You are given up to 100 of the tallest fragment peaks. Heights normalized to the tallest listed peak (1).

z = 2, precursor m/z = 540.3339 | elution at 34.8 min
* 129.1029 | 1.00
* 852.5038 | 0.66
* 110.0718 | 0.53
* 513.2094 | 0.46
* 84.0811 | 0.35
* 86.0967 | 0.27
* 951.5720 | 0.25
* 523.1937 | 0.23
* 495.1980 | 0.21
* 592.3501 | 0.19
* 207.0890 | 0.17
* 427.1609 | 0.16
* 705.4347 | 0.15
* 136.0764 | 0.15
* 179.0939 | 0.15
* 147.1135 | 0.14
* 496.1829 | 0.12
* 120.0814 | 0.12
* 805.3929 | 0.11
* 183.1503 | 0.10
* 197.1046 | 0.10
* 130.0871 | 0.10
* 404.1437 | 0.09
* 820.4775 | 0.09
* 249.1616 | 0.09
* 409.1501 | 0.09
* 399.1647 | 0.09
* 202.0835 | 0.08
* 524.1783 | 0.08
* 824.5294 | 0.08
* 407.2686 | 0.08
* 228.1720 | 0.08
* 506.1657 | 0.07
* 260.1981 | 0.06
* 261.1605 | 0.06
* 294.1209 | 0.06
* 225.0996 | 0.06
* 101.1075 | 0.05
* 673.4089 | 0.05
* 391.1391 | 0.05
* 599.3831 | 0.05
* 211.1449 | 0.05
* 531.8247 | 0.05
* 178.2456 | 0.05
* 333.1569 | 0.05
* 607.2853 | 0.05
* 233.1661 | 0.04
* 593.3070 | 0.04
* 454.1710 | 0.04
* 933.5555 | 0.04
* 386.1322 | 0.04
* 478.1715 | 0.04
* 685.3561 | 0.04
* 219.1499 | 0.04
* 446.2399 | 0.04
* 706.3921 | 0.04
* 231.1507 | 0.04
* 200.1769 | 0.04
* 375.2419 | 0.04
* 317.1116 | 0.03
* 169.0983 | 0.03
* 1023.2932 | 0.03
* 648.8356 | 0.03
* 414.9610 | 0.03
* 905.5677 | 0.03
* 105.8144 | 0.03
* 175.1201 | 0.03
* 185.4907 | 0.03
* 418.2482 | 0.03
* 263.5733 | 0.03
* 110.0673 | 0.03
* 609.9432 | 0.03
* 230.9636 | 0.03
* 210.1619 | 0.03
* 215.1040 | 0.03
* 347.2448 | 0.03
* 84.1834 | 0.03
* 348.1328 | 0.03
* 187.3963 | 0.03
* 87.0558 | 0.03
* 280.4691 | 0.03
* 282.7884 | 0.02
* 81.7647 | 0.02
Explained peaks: 147.1135 y1, 260.1981 y2, 407.2686 y3, 592.3501 y5, 705.4347 y6, 852.5038 y7, 951.5720 y8, 228.1720 b2, 375.2419 b3, 673.4089 b6, 820.4775 b7, 933.5555 b8, 129.1029 y1-18, 130.0871 y1-17, 210.1619 b2-18, 211.1449 b2-17, 101.1075 a1, 200.1769 a2, 347.2448 a3, 905.5677 a8, 531.8247 precursor-17^2, 333.1569 int GQF, 446.2399 int FIGQ, 84.0811 K-17 immonium, 86.0967 L/I immonium, 120.0814 F immonium
Candidate: KVFIGQFIK [secure, 99%]
Modifications: none | Chemical formula: C54H86N12O11 | Calculated monoisotopic mass: 1078.6539 Da | Explained intensity: 47% | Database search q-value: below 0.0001 | Measured neutral mass: 1078.653 Da

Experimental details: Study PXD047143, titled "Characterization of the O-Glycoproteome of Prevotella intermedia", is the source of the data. Organism: Prevotella intermedia ATCC 25611 = DSM 20706. Sample details: strain: ATCC 25611. Digestion: trypsin. The instrument in this experiment was Orbitrap Fusion Lumos.